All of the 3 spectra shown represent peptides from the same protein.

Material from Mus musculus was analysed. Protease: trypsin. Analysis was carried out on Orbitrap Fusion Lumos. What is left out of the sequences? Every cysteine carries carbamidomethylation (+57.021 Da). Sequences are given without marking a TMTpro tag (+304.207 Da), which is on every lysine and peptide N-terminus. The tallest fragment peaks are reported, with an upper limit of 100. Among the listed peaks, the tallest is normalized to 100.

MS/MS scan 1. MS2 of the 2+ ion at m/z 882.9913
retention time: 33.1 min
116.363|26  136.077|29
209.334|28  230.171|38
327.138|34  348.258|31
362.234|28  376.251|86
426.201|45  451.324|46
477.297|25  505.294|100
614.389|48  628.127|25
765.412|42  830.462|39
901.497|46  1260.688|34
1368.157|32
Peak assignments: 451.32 y1 +K; 614.39 y2 +Y; 830.46 y4 +SE; 901.50 y5 +A; 1260.69 y8 +PYV; 376.25 b1 +A; 505.29 b2 +E; 765.41 b4 +PY; 348.26 a1; 477.30 a2; 136.08 immonium Y
Best candidate: AEPYVASEYK (prob. 0.99)

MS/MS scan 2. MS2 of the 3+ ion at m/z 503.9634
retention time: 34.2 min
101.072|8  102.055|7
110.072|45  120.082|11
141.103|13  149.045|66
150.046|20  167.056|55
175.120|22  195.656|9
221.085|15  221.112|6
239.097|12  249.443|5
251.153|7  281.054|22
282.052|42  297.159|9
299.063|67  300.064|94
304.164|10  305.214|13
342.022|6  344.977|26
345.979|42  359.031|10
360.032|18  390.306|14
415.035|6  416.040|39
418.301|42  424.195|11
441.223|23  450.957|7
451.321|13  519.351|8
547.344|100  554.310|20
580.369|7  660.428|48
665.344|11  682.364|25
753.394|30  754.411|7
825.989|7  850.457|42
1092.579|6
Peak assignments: 175.12 y1 +R; 304.16 y2 +E; 441.22 y3 +H; 221.11 y3^2; 554.31 y4 +L; 682.36 y5 +Q; 753.39 y6 +A; 850.46 y7 +P; 1092.58 y9 +EL; 418.30 b1 +I; 547.34 b2 +E; 660.43 b3 +L; 424.20 y3-NH3; 665.34 y5-NH3; 390.31 a1; 519.35 a2; 251.15 int LH; 297.16 int PAQ; 101.07 immonium Q; 102.06 immonium E; 110.07 immonium H; 305.21 tag ion
Best candidate: IELPAQLHER (prob. 0.99)

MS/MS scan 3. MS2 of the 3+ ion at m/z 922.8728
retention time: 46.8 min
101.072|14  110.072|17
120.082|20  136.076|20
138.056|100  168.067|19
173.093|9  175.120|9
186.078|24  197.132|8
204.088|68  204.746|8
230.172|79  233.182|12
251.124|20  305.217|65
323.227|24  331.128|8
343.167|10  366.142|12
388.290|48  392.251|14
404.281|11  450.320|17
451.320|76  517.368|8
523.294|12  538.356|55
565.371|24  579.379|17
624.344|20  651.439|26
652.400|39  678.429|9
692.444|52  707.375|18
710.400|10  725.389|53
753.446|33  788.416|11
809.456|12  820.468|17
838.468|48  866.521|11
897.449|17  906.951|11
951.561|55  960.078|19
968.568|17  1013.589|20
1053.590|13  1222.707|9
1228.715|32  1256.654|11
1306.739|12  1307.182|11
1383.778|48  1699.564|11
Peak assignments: 451.32 y1 +K; 565.37 y2 +N; 652.40 y3 +S; 753.45 y4 +T; 866.52 y5 +L; 1013.59 y6 +F; 1383.78 y10; 392.25 b1 +S; 523.29 b2 +M; 624.34 b3 +T; 725.39 b4 +T; 838.47 b5 +I; 951.56 b6 +L; 692.44 b7^2 +K; 707.38 b4-H2O; 820.47 b5-H2O; 120.08 immonium F; 305.22 tag ion
Best candidate: SMTTILKPSADFLTSNK (prob. 0.99)

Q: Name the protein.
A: Dedicator of cytokinesis protein 9 (Dock9, Q8BIK4).